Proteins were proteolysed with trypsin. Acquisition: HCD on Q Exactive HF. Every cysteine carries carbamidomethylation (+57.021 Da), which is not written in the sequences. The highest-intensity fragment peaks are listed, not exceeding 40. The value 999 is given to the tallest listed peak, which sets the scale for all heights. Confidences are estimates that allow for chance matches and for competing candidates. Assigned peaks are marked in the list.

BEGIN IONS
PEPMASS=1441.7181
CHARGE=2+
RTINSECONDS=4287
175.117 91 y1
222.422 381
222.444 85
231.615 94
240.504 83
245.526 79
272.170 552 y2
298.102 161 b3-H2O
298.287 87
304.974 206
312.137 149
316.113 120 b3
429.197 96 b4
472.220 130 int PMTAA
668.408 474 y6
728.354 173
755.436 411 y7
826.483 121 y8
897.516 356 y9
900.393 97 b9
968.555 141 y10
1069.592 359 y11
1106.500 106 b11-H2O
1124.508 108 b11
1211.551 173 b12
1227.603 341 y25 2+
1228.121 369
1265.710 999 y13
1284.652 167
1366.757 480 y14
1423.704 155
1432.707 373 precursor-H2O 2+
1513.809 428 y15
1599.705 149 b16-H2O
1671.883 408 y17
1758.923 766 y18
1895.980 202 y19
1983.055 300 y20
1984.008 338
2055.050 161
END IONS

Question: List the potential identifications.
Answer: EADLPMTAASHSSAFTPVTAAASPVSLPR [99%]

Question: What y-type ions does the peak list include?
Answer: y1, y2, y6, y7, y8, y9, y10, y11, y13, y14, y15, y17, y18, y19, y20 and y25.

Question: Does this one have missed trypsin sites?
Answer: Zero missed sites.